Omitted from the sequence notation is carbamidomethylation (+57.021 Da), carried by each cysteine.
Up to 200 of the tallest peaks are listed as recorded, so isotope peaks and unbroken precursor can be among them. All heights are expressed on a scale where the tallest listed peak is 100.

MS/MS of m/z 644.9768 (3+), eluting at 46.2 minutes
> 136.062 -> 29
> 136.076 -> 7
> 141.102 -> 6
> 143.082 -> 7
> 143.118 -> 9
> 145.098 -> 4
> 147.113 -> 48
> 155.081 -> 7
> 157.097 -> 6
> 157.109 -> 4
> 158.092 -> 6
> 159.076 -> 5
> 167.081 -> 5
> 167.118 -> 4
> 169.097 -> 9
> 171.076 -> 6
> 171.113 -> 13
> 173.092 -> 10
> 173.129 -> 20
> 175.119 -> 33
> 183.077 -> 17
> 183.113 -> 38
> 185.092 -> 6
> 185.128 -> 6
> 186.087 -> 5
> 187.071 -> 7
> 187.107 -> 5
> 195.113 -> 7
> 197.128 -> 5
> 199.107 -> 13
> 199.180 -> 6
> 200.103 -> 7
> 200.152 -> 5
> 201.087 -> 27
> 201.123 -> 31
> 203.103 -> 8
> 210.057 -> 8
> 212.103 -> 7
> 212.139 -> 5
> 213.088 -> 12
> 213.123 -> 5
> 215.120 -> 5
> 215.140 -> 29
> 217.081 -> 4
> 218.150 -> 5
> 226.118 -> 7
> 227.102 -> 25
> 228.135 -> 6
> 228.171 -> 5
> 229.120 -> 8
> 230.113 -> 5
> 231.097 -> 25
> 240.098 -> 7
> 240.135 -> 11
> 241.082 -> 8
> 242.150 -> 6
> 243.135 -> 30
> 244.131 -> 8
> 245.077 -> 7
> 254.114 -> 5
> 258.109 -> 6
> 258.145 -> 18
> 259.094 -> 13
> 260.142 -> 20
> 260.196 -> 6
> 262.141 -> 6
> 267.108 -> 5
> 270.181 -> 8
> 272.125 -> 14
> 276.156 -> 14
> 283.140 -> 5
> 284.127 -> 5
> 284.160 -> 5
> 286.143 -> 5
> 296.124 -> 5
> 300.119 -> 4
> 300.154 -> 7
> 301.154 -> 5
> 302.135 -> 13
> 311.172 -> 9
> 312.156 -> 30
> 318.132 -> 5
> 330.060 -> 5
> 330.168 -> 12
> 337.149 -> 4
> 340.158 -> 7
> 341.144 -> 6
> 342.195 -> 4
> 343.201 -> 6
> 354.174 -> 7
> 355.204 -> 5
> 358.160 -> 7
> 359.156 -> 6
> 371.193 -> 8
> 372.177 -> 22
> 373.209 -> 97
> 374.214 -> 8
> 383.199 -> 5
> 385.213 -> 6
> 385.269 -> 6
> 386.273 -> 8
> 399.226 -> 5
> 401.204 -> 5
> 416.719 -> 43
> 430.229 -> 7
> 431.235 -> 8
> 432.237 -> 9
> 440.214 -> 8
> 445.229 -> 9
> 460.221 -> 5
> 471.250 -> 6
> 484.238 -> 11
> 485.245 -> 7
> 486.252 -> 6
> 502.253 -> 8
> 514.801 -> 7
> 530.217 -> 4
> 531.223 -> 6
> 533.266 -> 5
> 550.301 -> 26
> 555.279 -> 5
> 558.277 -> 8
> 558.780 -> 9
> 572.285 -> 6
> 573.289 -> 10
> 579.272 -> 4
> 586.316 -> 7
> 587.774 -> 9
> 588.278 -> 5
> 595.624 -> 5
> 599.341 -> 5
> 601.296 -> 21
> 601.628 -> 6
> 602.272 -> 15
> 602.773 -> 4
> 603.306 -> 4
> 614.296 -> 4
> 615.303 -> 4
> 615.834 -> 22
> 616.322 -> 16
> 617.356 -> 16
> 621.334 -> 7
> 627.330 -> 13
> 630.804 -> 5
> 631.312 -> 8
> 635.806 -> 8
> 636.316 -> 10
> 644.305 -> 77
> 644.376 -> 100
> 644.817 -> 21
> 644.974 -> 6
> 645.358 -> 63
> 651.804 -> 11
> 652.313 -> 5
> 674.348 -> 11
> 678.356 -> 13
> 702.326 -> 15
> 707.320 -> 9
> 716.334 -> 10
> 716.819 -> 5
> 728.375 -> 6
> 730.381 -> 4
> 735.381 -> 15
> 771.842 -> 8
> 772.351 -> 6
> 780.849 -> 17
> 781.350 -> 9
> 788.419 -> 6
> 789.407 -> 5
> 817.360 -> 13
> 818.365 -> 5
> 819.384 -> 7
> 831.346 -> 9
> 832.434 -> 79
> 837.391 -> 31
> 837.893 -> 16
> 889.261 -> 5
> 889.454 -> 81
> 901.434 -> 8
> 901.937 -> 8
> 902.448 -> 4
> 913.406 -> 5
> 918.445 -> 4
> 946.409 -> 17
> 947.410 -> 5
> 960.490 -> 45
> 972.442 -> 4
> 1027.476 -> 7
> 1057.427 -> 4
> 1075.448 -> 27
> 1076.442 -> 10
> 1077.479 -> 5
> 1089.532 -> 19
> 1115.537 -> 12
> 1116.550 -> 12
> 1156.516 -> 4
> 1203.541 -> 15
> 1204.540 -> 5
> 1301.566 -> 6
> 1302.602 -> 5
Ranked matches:
1. MKIEEVKEEDEAEPEK	0.99
Mass error: +2.7 ppm
Share of listed intensity explained: 26%
Ions assigned: 373.209 y3 | 147.113 y1 | 837.391 y14++ | 1075.448 y9 | 372.177 int. IEE | 601.296 y15+++ | 260.142 b2 | 258.145 y2-H2O | 946.409 y8 | 780.849 b13++ | 837.893 y14++ isotope | 602.272 y10++ | 1203.541 y10 | 702.326 y6 | 276.156 y2 | 817.360 y7 | 1116.550 b9 | 651.804 y11++ | 484.238 y4-H2O | 716.334 b12++ | 573.289 y5 | 1076.442 y9 isotope | 558.780 b9++ | 781.350 b13++ isotope | 707.320 b12-H2O++ | 901.937 y15++ isotope | 631.312 b5 | 771.842 b13-H2O++ | 502.253 y4 | 374.214 y3 isotope | 901.434 y15++ | 485.245 y4-H2O isotope | 358.160 int. EEV | 486.252 int. EEVK | 772.351 b13-H2O++ isotope | 644.974 precursor+++ | 601.628 y15+++ isotope | 947.410 y8 isotope | 1204.540 y10 isotope | 187.107 y3++ | 818.365 y7 isotope | 355.204 y3-H2O | 555.279 y5-H2O | 1302.602 y11 | 730.381 b6 | 1057.427 y9-H2O | 602.773 y10++ isotope | 614.296 b5-NH3

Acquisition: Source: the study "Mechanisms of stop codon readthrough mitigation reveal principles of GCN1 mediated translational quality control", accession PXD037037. Species in the dataset: Caenorhabditis elegans and Homo sapiens. Cleaved with trypsin. Instrument: Q Exactive HF; fragmentation: HCD.